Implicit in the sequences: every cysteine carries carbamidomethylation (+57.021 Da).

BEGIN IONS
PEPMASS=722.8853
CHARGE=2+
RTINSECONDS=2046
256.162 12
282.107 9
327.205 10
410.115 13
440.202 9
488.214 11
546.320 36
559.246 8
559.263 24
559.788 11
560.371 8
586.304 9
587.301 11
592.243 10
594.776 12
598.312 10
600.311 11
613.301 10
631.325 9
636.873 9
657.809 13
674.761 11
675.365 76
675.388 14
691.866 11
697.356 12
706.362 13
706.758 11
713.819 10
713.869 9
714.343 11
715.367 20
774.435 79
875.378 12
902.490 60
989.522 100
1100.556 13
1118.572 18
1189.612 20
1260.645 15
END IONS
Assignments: 256.162: b3, 327.205: b4, 546.320: y5, 559.788: y10^2, 586.304: y11-18^2, 675.365: y6, 713.869: precursor-18^2, 774.435: y7, 902.490: y8, 989.522: y9, 1100.556: y10-18, 1118.572: y10, 1189.612: y11, 1260.645: y12
Top candidate: LAAAESQVETLNAK, 99%
Modified residues: none; Chemical formula: C61H105N17O23; Calculated mass: 1443.7569 Da; Error: -0.6 ppm; Intensity explained: 61%; Cleavages seen: 8 of 13; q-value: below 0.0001; From protein: C1q domain-containing protein (LOC110494831, A0A060YSF5); Location: 48-61

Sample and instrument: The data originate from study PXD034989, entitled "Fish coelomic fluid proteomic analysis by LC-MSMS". The digest was prepared with trypsin. Spectra were acquired on timsTOF Pro.